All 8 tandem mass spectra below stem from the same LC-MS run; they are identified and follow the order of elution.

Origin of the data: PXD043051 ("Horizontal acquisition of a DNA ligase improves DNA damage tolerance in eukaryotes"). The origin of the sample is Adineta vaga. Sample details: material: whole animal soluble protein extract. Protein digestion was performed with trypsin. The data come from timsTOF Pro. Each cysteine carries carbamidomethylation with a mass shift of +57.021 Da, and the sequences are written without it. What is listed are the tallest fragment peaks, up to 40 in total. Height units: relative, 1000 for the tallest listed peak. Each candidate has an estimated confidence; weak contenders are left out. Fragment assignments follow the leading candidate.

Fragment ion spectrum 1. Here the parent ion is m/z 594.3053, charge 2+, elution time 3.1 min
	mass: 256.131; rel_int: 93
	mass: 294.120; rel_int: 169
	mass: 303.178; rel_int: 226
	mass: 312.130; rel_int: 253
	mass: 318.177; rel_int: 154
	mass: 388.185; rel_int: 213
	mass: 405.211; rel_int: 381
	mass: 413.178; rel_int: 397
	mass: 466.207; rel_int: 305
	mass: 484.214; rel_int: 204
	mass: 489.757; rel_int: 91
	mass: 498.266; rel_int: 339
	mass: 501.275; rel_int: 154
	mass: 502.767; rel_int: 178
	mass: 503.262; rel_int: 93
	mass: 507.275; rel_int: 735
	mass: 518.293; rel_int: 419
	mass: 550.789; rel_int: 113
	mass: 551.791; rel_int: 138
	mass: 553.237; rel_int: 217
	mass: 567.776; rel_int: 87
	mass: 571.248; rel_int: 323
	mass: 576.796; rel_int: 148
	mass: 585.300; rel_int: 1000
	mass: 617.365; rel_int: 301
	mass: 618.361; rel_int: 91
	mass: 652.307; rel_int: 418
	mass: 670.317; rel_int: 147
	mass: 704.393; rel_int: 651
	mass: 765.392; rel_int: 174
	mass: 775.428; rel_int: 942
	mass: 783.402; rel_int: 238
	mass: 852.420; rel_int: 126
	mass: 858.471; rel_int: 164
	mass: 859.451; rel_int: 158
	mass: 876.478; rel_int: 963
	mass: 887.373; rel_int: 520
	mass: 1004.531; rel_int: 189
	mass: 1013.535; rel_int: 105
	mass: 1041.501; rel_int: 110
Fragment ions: 318.177 [y3] | 405.211 [y4] | 518.293 [y5] | 617.365 [y6] | 704.393 [y7] | 775.428 [y8] | 876.478 [y9] | 1013.535 [y10] | 507.275 [y10(2+)] | 550.789 [y11(2+)] | 312.130 [b3] | 413.178 [b4] | 484.214 [b5] | 571.248 [b6] | 670.317 [b7] | 783.402 [b8] | 1041.501 [b11] | 388.185 [y4-NH3] | 858.471 [y9-H2O] | 859.451 [y9-NH3] | 498.266 [y10-H2O(2+)] | 294.120 [b3-H2O] | 466.207 [b5-H2O] | 553.237 [b6-H2O] | 652.307 [b7-H2O] | 765.392 [b8-H2O] | 852.420 [b9-H2O] | 585.300 [prec-H2O(2+)]
Candidates, best first: {"SSHTASVLSNGK": 0.99}
Formula: C48H82N16O19
Explained intensity: 83%
Bonds covered: 10 of 11
Precursor neutral mass: 1186.596 Da

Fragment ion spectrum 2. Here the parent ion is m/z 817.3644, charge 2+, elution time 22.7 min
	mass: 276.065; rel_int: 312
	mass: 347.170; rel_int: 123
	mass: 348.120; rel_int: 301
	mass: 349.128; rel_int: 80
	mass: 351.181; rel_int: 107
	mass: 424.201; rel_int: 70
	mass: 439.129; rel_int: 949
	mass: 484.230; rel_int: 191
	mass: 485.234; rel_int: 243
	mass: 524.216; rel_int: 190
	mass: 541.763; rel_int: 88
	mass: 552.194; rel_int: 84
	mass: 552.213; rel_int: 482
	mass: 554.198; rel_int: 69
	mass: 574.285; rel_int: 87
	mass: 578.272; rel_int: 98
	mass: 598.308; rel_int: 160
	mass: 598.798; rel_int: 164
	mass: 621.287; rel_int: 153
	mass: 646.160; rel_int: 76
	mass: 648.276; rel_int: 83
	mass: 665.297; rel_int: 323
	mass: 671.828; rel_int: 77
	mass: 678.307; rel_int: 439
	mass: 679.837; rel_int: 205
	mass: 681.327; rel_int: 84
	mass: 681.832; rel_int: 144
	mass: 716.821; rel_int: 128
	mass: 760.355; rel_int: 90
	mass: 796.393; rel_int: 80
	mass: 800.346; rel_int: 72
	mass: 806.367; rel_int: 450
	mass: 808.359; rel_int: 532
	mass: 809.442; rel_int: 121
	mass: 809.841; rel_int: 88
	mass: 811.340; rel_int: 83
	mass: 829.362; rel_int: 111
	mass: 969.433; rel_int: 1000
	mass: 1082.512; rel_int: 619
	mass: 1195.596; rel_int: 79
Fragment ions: 347.170 [y3] | 484.230 [y4] | 621.287 [y5] | 678.307 [y6] | 806.367 [y7] | 969.433 [y8] | 1082.512 [y9] | 541.763 [y9(2+)] | 1195.596 [y10] | 598.308 [y10(2+)] | 679.837 [y11(2+)] | 276.065 [b2] | 439.129 [b3] | 552.213 [b4] | 665.297 [b5] | 524.216 [a4] | 808.359 [prec-H2O(2+)]
Candidates, best first: {"DCYIIYQGHHGDR": 0.99}
Formula: C70H100N22O22S
Explained intensity: 71%
Bonds covered: 9 of 12
Precursor neutral mass: 1632.714 Da

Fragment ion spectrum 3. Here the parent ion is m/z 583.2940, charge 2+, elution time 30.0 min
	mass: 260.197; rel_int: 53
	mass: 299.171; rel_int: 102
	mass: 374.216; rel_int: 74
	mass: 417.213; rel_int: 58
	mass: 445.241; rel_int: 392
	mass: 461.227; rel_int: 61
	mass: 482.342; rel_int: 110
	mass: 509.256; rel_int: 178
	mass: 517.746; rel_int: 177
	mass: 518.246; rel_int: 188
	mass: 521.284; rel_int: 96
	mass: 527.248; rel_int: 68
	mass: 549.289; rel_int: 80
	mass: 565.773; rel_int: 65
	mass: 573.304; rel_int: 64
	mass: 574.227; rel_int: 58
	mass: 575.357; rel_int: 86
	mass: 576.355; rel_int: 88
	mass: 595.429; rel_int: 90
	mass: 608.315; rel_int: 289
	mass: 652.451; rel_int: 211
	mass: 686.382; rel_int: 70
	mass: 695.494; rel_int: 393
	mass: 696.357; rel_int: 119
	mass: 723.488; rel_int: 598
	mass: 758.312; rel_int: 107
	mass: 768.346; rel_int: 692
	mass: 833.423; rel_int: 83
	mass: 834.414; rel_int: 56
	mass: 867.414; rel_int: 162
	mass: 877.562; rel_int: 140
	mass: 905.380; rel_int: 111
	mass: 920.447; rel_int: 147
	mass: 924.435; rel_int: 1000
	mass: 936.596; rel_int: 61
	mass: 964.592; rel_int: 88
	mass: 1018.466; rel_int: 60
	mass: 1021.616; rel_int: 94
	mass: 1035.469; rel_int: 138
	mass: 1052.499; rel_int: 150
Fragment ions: 374.216 [y3] | 521.284 [y4] | 608.315 [y5] | 768.346 [y6] | 867.414 [y7] | 924.435 [y8] | 1052.499 [y9] | 299.171 [b3] | 1035.469 [y9-NH3] | 517.746 [y9-H2O(2+)] | 518.246 [y9-H2O(2+) 13C]
Candidates, best first: {"IQGVCSFAQR": 0.99}
Formula: C49H80N16O15S
Explained intensity: 45%
Bonds covered: 7 of 9
Precursor neutral mass: 1164.573 Da

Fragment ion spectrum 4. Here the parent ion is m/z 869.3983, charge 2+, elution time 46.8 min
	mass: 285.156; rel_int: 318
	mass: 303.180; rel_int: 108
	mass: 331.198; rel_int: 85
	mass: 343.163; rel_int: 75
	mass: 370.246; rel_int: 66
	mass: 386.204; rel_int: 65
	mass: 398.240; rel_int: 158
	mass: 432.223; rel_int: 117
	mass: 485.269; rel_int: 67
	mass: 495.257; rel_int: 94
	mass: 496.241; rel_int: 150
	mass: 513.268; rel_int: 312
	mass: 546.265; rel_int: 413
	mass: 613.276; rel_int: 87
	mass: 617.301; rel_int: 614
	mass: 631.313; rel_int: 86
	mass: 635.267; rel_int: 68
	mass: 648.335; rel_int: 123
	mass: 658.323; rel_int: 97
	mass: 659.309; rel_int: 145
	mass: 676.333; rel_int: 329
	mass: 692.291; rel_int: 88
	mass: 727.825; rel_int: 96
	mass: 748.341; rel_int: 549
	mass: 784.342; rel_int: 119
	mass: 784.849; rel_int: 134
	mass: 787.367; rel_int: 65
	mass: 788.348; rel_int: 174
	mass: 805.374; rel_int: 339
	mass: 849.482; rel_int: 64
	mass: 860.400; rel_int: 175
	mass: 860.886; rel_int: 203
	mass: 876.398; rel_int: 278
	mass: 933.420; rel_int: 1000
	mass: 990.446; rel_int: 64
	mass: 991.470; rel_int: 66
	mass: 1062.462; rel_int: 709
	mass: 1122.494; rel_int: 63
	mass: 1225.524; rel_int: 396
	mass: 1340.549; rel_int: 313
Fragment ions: 303.180 [y2] | 432.223 [y3] | 546.265 [y4] | 617.301 [y5] | 748.341 [y6] | 876.398 [y7] | 933.420 [y8] | 1062.462 [y9] | 1225.524 [y10] | 613.276 [y10(2+)] | 1340.549 [y11] | 784.342 [y13(2+)] | 285.156 [b3] | 398.240 [b4] | 513.268 [b5] | 676.333 [b6] | 805.374 [b7] | 990.446 [b9] | 495.257 [b5-H2O] | 496.241 [b5-NH3] | 658.323 [b6-H2O] | 659.309 [b6-NH3] | 787.367 [b7-H2O] | 788.348 [b7-NH3] | 370.246 [a4] | 485.269 [a5] | 648.335 [a6] | 860.400 [prec-H2O(2+)] | 860.886 [prec-NH3(2+)] | 343.163 [internal NLD] | 784.849 [y13(2+) 13C]
Candidates, best first: {"GLNLDYEGQMANEQR": 0.99}
Formula: C71H112N22O27S
Explained intensity: 92%
Bonds covered: 12 of 14
Precursor neutral mass: 1736.782 Da

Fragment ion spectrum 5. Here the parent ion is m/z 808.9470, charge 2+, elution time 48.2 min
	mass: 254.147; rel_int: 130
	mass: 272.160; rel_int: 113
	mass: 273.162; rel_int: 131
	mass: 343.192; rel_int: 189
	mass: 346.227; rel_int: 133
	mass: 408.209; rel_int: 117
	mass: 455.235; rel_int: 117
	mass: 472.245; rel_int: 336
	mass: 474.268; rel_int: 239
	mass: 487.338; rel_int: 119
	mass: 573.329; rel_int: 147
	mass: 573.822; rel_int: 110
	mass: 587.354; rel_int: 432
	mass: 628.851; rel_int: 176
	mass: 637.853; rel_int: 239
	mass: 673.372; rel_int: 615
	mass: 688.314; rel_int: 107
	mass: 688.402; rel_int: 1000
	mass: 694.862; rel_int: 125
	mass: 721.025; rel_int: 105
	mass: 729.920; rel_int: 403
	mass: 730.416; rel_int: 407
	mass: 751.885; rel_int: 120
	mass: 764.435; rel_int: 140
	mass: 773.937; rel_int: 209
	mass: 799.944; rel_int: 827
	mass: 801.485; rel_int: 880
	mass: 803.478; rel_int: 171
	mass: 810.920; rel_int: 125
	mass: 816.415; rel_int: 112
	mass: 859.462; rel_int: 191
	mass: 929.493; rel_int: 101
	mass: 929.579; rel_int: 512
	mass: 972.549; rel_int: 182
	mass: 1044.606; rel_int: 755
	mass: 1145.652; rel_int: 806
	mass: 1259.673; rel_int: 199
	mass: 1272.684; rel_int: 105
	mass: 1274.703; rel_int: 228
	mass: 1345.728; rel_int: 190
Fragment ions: 474.268 [y4] | 587.354 [y5] | 688.402 [y6] | 801.485 [y7] | 929.579 [y8] | 1044.606 [y9] | 1145.652 [y10] | 573.329 [y10(2+)] | 1274.703 [y11] | 637.853 [y11(2+)] | 1345.728 [y12] | 673.372 [y12(2+)] | 729.920 [y13(2+)] | 272.160 [b3] | 343.192 [b4] | 472.245 [b5] | 688.314 [b7] | 816.415 [b8] | 929.493 [b9] | 1272.684 [b12] | 628.851 [y11-H2O(2+)] | 764.435 [y14-H2O(2+)] | 254.147 [b3-H2O] | 799.944 [prec-H2O(2+)] | 730.416 [y13(2+) 13C]
Candidates, best first: {"ASLAETDKITLEVAR": 0.99}
Formula: C69H121N19O25
Explained intensity: 81%
Bonds covered: 11 of 14
Precursor neutral mass: 1615.879 Da

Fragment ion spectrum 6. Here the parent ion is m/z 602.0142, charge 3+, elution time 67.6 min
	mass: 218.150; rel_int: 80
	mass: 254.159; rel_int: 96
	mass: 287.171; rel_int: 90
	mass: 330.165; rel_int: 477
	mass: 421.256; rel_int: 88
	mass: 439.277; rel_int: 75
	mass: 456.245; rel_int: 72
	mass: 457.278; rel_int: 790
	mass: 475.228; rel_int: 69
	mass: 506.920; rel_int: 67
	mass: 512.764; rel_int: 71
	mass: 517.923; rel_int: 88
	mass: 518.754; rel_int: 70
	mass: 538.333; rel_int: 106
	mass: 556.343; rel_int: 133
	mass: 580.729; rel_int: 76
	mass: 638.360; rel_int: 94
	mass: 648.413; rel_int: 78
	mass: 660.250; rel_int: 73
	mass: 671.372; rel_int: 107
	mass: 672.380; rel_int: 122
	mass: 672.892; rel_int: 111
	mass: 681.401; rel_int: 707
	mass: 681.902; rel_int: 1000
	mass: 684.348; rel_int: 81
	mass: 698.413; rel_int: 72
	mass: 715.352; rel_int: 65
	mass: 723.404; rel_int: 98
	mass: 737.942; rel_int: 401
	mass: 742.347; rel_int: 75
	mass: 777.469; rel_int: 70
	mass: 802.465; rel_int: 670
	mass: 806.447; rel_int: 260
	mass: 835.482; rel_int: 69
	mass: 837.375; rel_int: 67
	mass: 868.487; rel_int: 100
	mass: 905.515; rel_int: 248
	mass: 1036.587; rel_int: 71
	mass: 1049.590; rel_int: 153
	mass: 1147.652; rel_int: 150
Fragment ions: 457.278 [y5] | 556.343 [y6] | 671.372 [y7] | 681.401 [y14(2+)] | 737.942 [y15(2+)] | 802.465 [y16(2+)] | 330.165 [b3] | 672.892 [y14-NH3(2+)] | 681.902 [y14(2+) 13C]
Candidates, best first: {"SLEIPRPIAGVDVPGVGK": 0.90}
Formula: C81H138N22O24
Explained intensity: 59%
Bonds covered: 6 of 17
Precursor neutral mass: 1803.021 Da

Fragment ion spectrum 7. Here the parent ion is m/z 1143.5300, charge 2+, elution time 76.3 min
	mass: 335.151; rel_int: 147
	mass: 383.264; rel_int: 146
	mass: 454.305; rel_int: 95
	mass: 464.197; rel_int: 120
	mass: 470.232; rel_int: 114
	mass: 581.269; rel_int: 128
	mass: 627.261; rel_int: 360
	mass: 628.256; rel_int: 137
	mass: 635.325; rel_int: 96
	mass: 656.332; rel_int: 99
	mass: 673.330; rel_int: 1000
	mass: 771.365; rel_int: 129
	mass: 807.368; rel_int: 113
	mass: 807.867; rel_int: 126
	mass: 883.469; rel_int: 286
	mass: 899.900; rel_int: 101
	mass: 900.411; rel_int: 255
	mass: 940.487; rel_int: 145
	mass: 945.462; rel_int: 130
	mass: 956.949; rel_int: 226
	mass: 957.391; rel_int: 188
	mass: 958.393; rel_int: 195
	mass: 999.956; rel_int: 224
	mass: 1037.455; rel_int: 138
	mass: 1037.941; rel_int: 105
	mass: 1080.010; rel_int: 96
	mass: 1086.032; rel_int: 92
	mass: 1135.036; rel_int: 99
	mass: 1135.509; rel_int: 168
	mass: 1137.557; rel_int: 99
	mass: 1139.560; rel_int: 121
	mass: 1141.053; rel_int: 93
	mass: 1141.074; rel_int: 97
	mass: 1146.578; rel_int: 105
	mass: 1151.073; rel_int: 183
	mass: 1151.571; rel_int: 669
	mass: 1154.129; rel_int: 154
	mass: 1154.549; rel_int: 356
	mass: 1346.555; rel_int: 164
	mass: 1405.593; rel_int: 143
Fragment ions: 335.151 [y2] | 464.197 [y3] | 627.261 [y4] | 957.391 [y7] | 1346.555 [y11] | 807.368 [y14(2+)] | 899.900 [y16(2+)] | 999.956 [y18(2+)] | 673.330 [b6] | 883.469 [b8] | 940.487 [b9] | 470.232 [b4-H2O] | 807.867 [y14(2+) 13C] | 958.393 [y7 13C]
Candidates, best first: {"TWSIGQPIGQGGFGCIYECR": 0.90}
Formula: C100H148N28O30S2
Explained intensity: 44%
Bonds covered: 9 of 19
Precursor neutral mass: 2285.045 Da

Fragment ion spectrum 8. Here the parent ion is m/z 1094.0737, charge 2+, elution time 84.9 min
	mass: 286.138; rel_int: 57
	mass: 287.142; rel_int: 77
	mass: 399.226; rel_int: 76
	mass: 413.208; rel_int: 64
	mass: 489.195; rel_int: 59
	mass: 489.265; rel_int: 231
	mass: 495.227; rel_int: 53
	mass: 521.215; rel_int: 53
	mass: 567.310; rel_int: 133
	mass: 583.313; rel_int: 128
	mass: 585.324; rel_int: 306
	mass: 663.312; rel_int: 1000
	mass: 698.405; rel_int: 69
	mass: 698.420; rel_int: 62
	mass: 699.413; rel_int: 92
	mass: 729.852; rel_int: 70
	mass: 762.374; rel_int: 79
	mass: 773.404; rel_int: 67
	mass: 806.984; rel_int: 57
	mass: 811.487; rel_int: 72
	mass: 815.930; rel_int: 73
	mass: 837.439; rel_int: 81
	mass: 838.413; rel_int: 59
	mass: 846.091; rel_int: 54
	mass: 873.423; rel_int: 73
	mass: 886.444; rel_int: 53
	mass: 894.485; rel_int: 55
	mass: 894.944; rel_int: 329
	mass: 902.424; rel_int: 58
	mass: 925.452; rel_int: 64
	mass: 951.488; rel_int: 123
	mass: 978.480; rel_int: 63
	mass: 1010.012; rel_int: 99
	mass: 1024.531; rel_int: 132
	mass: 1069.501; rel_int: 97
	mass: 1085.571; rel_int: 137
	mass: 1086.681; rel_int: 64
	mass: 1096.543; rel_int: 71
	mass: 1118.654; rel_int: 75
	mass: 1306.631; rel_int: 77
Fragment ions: 495.227 [y4] | 663.312 [y6] | 762.374 [y7] | 925.452 [y8] | 1069.501 [y10] | 837.439 [y16(2+)] | 585.324 [b6] | 698.405 [b7] | 811.487 [b8] | 1118.654 [b11] | 567.310 [b6-H2O] | 1085.571 [prec-NH3(2+)]
Candidates, best first: {"ETAVLAILAHVGSYVPATSCK": 0.90}
Formula: C97H159N25O30S
Explained intensity: 47%
Bonds covered: 9 of 20
Precursor neutral mass: 2186.133 Da